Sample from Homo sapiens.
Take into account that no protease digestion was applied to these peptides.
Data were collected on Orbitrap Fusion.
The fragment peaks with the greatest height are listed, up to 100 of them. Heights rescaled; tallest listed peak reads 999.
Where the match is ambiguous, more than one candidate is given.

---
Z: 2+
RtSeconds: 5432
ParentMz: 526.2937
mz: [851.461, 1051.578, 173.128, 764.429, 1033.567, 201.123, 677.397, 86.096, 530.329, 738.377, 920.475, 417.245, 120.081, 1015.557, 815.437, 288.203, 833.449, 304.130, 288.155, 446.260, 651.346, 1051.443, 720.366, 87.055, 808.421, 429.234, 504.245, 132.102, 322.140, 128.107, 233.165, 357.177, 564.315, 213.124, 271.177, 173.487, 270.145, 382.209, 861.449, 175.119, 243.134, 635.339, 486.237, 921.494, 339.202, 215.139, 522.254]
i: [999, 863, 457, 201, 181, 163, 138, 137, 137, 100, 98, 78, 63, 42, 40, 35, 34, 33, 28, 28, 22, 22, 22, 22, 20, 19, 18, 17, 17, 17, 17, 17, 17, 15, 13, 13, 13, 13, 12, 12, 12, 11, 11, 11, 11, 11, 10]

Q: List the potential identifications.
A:
* SLSSFLERL, 0.99

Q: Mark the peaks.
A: [(132.102, "y1"), (288.203, "y2"), (417.245, "y3"), (530.329, "y4"), (677.397, "y5"), (339.202, "y5(2+)"), (764.429, "y6"), (851.461, "y7"), (201.123, "b2"), (288.155, "b3"), (522.254, "b5"), (635.339, "b6"), (920.475, "b8"), (271.177, "y2-17"), (833.449, "y7-18"), (270.145, "b3-18"), (357.177, "b4-18"), (504.245, "b5-18"), (173.128, "a2"), (1051.578, "precursor"), (215.139, "LE-28 internal"), (243.134, "LE internal"), (304.130, "SSF-18 internal"), (322.140, "SSF internal"), (86.096, "immonium L/I"), (120.081, "immonium F")]

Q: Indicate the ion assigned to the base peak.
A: The ion y7 gives the peak at m/z 851.461; it corresponds to the last 7 residues (SSFLERL), charge 1+.